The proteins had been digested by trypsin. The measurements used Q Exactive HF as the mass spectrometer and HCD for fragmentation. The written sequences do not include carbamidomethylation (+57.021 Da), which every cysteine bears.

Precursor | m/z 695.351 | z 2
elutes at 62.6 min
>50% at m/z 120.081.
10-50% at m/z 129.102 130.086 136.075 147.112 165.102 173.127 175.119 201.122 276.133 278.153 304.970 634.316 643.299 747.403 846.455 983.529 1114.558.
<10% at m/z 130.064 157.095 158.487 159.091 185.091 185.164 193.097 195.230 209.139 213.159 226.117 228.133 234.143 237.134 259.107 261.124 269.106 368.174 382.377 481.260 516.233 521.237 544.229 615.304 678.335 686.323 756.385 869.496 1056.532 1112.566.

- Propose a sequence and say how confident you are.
  1. FQMHVLLNEMK (confidence 0.99)

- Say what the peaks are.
  imm. F = 120.08, y_1-H2O = 129.10, y_1-NH3 = 130.09, y_1 = 147.11, internal VL-CO = 185.16, internal HV-CO = 209.14, internal VL = 213.16, internal LN = 228.13, internal HV = 237.13, b_2-NH3 = 259.11, y_2-NH3 = 261.12, internal MH = 269.11, b_2 = 276.13, y_2 = 278.15, internal MHV = 368.17, internal MHVL = 481.26, y_4 = 521.24, b_4 = 544.23, a_5 = 615.30, y_5 = 634.32, b_5 = 643.30, y_6 = 747.40, b_6 = 756.39, b_9 = 1112.57, y_9 = 1114.56

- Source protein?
  AMP deaminase 2 (Ampd2, Q9DBT5), residues 332 to 342.

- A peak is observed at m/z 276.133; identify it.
  The signal at m/z 276.133 corresponds to b_2, namely the first 2 residues (FQ), charge 1+.

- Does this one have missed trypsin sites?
  No.